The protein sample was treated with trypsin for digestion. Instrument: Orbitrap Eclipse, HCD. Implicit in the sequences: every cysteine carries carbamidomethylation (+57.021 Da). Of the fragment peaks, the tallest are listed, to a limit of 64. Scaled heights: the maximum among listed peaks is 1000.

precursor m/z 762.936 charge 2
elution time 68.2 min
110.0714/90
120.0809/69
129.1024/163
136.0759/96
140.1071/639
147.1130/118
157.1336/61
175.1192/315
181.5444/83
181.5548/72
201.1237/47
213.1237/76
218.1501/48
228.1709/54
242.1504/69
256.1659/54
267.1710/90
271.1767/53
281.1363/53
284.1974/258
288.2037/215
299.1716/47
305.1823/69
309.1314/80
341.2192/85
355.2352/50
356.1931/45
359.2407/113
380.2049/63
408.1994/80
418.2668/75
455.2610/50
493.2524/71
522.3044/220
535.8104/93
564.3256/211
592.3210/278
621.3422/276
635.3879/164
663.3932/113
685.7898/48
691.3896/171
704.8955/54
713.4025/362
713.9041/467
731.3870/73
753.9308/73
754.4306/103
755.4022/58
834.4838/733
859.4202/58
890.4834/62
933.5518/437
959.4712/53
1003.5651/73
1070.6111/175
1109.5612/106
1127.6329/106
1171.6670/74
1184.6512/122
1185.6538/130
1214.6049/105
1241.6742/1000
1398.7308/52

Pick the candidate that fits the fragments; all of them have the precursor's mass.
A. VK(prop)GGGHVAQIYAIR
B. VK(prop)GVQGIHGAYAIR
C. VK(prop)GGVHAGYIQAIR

It is A, VK(prop)GGGHVAQIYAIR.

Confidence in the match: strong, 90%
Marked peaks:
mz,ion
175.1192,y1
288.2037,y2
359.2407,y3
522.3044,y4
635.3879,y5
834.4838,y7
933.5518,y8
1070.6111,y9
535.8104,y9++
1127.6329,y10
564.3256,y10++
1184.6512,y11
1241.6742,y12
621.3422,y12++
713.4025,y13++
284.1974,b2
341.2192,b3
455.2610,b5
592.3210,b6
691.3896,b7
890.4834,b9
1003.5651,b10
271.1767,y2-NH3
704.8955,y13-NH3++
267.1710,b2-NH3
663.3932,a7
753.9308,precursor-H2O++
754.4306,precursor-NH3++
242.1504,K(prop)G internal
299.1716,K(prop)GG internal
309.1314,GGGH internal
356.1931,K(prop)GGG internal
110.0714,imm H
136.0759,imm Y
713.9041,y13++ M+1
1185.6538,y11 M+1